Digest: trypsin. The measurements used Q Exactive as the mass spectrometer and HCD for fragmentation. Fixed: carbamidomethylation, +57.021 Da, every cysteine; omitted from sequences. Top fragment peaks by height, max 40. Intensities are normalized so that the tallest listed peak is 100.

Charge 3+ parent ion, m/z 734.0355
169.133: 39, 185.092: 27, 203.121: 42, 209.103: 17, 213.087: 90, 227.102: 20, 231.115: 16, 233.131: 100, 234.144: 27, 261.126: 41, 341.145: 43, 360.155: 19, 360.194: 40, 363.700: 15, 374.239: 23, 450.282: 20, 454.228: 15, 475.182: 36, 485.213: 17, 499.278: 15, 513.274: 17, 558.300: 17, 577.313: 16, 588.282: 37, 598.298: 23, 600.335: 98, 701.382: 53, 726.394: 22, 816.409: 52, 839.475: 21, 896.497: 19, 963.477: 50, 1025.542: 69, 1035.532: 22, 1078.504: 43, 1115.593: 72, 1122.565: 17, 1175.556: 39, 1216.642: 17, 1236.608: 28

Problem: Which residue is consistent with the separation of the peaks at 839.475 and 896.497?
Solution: The observed gap, 57.022, agrees with the residue mass of glycine (G), 57.021.

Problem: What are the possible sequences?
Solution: KIAHFEIGEPDFDTPENIK
Reliability: almost certain, 99%

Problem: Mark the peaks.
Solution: int PD-CO at 185.09; int AH at 209.10; int PD at 213.09; int EP at 227.10; int PEN at 341.15; int PDF at 360.16; b6++ at 363.70; y3 at 374.24; b4 at 450.28; int PENI at 454.23; int PDFD at 475.18; int AHFE at 485.21; b9++ at 513.27; y10++ at 588.28; y5 at 600.34; y6 at 701.38; b6 at 726.39; y7 at 816.41; b7 at 839.48; b8 at 896.50; y8 at 963.48; b9 at 1025.54; y9 at 1078.50; y10 at 1175.56

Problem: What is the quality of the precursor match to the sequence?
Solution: Calc. m/z 734.0355, error -0.1 ppm.

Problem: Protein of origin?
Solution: Aminotransferase (COPRO5265_1194, B5Y9Q5, Coprothermobacter proteolyticus), residues 32 to 50.

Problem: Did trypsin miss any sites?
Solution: Missed after K1; count 1.

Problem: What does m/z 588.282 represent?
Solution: The identity of the m/z 588.282 peak is y10++: the last 10 residues (PDFDTPENIK), charge 2+.